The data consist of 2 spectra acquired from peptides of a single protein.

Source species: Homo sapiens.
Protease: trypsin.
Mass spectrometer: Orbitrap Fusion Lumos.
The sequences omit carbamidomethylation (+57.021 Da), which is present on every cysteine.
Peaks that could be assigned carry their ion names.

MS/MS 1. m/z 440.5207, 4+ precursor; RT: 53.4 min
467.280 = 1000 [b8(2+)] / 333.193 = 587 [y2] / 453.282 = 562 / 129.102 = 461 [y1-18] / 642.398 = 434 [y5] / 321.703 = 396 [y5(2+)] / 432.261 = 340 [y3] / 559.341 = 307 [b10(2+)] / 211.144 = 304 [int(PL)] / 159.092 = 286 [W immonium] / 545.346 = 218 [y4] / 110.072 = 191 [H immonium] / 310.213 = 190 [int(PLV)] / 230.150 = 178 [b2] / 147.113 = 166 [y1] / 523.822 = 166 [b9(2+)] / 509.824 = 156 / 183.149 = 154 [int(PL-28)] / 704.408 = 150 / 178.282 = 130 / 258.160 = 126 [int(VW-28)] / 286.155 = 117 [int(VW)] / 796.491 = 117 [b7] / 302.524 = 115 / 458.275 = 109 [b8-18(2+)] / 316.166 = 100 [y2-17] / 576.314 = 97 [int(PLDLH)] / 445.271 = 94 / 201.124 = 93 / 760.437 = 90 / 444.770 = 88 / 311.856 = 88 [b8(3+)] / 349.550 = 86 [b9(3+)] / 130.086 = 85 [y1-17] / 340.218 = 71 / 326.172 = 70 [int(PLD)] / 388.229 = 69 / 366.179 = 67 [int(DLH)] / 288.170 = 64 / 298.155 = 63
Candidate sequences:
- TKKPLDLHLAPLVWK: confident, 99%

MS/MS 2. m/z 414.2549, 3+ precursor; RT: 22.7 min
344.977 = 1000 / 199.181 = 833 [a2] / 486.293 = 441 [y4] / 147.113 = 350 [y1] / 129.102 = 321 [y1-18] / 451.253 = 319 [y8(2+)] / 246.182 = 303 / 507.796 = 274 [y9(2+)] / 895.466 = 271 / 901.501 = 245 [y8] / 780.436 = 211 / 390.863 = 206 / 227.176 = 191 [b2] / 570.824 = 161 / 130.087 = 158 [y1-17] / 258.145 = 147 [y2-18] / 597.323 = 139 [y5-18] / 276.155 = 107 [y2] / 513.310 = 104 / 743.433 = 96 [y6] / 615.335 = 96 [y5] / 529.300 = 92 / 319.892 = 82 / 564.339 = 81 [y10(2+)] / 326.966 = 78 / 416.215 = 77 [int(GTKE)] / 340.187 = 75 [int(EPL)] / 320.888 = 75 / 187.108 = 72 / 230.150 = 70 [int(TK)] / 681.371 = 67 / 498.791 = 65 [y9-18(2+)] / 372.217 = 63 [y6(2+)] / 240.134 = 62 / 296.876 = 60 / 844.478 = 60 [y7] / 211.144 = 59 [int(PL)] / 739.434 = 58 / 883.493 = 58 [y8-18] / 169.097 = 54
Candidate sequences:
- LLLGTKEPLEK: confident, 99%

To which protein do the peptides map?
Probable E3 ubiquitin-protein ligase HERC1 (HERC1, Q15751).